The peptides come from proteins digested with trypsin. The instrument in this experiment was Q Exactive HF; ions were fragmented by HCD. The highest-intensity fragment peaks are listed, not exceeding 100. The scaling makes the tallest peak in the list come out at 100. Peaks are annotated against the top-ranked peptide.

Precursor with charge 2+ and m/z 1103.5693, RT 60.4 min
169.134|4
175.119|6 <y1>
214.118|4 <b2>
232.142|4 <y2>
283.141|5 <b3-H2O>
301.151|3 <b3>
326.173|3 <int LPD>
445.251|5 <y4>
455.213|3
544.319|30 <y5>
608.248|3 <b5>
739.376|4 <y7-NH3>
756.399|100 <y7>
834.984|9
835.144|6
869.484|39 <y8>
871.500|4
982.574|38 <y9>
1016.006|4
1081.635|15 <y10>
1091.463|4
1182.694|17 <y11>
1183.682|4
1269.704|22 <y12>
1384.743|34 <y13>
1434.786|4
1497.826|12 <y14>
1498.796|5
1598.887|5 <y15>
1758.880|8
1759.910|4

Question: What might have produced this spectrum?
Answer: VNSFC(cam)TIDSTVLLPDVNVGR (high)

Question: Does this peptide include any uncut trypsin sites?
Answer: No missed cleavages.

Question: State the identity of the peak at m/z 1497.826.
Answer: Assignment for m/z 1497.826: y14, i.e. the last 14 residues (IDSTVLLPDVNVGR), charge 1+.

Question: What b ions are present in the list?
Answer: b2, b3 and b5.

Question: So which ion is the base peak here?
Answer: The identity of the m/z 756.399 peak is y7: the last 7 residues (PDVNVGR), charge 1+.